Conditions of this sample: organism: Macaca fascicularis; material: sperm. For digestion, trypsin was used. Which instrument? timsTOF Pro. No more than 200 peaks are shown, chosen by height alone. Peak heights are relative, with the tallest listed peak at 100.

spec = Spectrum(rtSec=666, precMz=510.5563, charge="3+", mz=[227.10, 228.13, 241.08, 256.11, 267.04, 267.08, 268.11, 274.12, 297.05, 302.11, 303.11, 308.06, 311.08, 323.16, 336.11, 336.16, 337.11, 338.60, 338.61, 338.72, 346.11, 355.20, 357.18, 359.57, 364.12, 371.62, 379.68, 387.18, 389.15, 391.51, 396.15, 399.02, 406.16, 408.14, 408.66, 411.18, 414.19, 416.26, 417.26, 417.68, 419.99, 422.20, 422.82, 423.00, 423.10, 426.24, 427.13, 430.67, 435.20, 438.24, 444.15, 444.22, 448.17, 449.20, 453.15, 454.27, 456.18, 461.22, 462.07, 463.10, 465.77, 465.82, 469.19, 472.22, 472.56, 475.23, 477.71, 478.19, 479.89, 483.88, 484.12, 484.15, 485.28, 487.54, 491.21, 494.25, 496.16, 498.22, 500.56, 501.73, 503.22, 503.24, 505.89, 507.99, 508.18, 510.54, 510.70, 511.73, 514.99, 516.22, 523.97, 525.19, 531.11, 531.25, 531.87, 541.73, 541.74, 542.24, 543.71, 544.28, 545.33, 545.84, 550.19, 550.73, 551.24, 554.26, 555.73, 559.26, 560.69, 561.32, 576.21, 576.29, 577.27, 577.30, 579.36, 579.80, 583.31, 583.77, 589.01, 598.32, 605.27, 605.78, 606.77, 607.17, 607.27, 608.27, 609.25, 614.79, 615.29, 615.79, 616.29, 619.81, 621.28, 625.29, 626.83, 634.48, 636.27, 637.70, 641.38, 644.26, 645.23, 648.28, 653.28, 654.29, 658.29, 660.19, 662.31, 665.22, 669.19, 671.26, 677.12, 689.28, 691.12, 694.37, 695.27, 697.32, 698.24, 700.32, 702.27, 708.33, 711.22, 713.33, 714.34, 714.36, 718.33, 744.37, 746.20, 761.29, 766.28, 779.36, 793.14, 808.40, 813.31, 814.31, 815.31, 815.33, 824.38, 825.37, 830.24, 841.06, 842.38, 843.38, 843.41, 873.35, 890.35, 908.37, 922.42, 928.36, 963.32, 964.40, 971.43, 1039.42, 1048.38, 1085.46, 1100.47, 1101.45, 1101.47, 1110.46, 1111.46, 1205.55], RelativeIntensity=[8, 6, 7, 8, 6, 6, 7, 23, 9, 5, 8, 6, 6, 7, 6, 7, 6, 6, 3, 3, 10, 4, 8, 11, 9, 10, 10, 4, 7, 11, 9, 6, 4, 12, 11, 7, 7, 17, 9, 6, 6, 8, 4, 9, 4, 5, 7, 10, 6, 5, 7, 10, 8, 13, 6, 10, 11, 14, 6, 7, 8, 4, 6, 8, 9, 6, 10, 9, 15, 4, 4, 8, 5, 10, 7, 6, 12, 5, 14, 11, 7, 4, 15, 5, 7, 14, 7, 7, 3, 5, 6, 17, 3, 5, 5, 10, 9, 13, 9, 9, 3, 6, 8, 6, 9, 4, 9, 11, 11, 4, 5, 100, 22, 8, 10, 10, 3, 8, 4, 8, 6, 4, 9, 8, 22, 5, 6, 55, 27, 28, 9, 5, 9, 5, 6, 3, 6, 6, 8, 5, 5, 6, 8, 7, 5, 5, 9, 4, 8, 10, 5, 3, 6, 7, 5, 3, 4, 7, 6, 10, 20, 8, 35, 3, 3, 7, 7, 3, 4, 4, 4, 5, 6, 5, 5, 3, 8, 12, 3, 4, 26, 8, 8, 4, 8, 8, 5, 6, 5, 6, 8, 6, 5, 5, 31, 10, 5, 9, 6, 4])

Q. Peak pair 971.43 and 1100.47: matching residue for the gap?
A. Subtraction gives 129.04, which matches the residue mass of glutamate (E) (129.04).

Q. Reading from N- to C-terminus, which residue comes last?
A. Arginine (R).

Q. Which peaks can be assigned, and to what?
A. 416.26: y3+ +LQR | 576.29: y4+ +C[+57.0215] | 357.18: y5++ +H | 842.38: y6+ +E | 971.43: y7+ +E | 1100.47: y8+ +E | 550.73: y8++ | 614.79: y9++ +K | 472.22: y10+++ +W | 302.11: b2+ +DW | 559.26: b4+ +KE | 477.71: b7++ +EEH | 824.38: y6-H2O+ | 825.37: y6-NH3+ | 541.74: y8-H2O++ | 542.24: y8-NH3++ | 605.78: y9-H2O++ | 671.26: b5-NH3+ | 469.19: b7-NH3++ | 274.12: a2+ | 531.25: a4+ | 387.18: int(KEE) | 396.15: int(EEH) | 411.18: int(HC[+57.0215]L) | 427.13: int(EHC[+57.0215]) | 444.22: int(WKE) | 525.19: int(EEEH) | 417.26: y3+ isotope | 615.29: y9++ isotope | 615.79: y9++ 2nd isotope | 616.29: y9++ 3rd isotope | 843.38: y6+ isotope | 1101.47: y8+ isotope

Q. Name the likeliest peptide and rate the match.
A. DWKEEEHC[+57.0215]LQR
Est. probability: 0.99